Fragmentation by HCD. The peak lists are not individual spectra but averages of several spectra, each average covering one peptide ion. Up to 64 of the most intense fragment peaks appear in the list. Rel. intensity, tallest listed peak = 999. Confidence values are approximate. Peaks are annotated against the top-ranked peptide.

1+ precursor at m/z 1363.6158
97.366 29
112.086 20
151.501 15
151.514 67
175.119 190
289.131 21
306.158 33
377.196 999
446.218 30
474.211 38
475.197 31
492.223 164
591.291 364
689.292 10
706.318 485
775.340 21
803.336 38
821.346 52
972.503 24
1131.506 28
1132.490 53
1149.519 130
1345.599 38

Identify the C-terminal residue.
Arginine (R)

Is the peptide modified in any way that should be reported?
Yes, report deamidation on N6 and deamidation on N9.

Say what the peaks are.
y1 +R (175.119), y2 +M (306.158), y3 +A (377.196), y4 +N[Deamidated] (492.223), y5 +V (591.291), y6 +D (706.318), y7 +N[Deamidated] (821.346), y10 +QLS (1149.519), y4-H2O (474.211), y6-NH3 (689.292), y7-H2O (803.336), y10-H2O (1131.506), y10-NH3 (1132.490), precursor-H2O (1345.599), imm. R-NH3 (112.086)

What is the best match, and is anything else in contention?
VDQLSN[Deamidated]DVN[Deamidated]AMR - 99%

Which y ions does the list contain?
y1, y2, y3, y4, y5, y6, y7 and y10.

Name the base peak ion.
The peak at m/z 377.196 comes from y3, that is, the last 3 residues (AMR), charge 1+.

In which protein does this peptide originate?
Major outer membrane lipoprotein Lpp (lpp, P69776), residues 41 to 52.

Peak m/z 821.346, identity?
The ion y7 accounts for m/z 821.346: the last 7 residues (NDVNAMR), charge 1+.